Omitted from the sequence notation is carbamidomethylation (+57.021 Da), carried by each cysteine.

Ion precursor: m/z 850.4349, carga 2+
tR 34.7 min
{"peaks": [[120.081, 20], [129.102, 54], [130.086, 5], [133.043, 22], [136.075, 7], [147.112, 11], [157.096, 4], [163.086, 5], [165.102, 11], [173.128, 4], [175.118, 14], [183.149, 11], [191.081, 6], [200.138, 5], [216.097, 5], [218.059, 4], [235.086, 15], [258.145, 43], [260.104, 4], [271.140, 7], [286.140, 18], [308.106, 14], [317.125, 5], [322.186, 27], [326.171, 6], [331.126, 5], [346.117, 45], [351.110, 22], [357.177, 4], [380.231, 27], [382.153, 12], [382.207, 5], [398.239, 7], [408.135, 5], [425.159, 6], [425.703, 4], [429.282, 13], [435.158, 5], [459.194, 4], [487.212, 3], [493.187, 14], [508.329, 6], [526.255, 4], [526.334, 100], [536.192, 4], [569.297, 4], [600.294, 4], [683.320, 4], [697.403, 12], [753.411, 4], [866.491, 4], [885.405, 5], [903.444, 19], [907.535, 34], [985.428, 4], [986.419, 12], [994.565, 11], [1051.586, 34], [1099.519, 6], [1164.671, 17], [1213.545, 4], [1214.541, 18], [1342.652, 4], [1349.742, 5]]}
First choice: [Carbamyl]-FCGQLGSPLGNPPGKK (0.99)
Mods: carbamylation on the N-terminus
Precursor error: +2.4 ppm
Intensity explained: 61%
Backbone bonds with an ion: 11 of 15
Protein match: Complement C1r subcomponent (C1R, P00736)
Taxon: Homo sapiens
Residues the ladder does not order: P8-L9, G10-N11, P13-K15
Peak annotations: immonium F at 120.081; y1-H2O+ at 129.102; y1-NH3+ at 130.086; immonium C(cam) at 133.043; y1+ at 147.112; a1+ at 163.086; b1+ at 191.081; int(LGS) at 258.145; int(CGQ) at 346.117; b2+ at 351.110; int(PPGK) at 380.231; int(PLGN) at 382.207; b3+ at 408.135; y4+ at 429.282; y5+ at 526.334; b4+ at 536.192; y7+ at 697.403; y9+ at 907.535; y10+ at 994.565; y11+ at 1051.586; y12+ at 1164.671; y14+ at 1349.742

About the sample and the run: The biological material was derived from Homo sapiens. Conditions of this sample: material: lung tissue; clinical group: lung squamous cell carcinoma tumor; method: label-free LC-MS/MS, Q Exactive, basic reversed-phase fractionation; fraction: bRPLC fraction 03. Peptides were produced with trypsin as the protease. Tandem mass spectra were obtained by HCD.